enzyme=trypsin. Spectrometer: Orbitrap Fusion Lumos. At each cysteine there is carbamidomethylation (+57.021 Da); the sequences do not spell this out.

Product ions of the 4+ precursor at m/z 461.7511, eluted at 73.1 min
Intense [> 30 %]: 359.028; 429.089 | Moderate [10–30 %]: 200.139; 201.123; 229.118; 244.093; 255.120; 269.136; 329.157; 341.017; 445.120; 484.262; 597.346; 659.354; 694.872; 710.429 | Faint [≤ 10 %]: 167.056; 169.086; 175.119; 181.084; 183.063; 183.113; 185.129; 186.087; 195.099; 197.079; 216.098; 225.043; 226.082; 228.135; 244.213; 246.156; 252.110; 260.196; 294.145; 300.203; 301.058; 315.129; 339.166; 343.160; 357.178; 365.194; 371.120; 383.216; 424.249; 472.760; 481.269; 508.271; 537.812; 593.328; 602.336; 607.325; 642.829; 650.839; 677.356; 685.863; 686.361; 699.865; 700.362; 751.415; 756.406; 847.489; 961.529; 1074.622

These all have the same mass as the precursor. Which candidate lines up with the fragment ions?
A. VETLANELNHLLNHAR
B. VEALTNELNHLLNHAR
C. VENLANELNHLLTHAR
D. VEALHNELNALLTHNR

Candidate C: VENLANELNHLLTHAR. b and y ion matches: 4 for A, 4 for B, 18 for C and 3 for D.

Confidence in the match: almost certain
Peak assignments: y1 at 175.119, y2 at 246.156, y3 at 383.216, y4 at 484.262, y5 at 597.346, y6 at 710.429, y7 at 847.489, y7^2 at 424.249, y8 at 961.529, y8^2 at 481.269, y9 at 1074.622, y9^2 at 537.812, y10^2 at 602.336, y11^2 at 659.354, y12^2 at 694.872, y13^2 at 751.415, b2 at 229.118, b3 at 343.160, y8-NH3^2 at 472.760, y10-H2O^2 at 593.328, y11-NH3^2 at 650.839, y12-H2O^2 at 685.863, y12-NH3^2 at 686.361, a2 at 201.123, internal ANE at 315.129, internal ENL-H2O at 339.166, internal ENL at 357.178, internal LNH at 365.194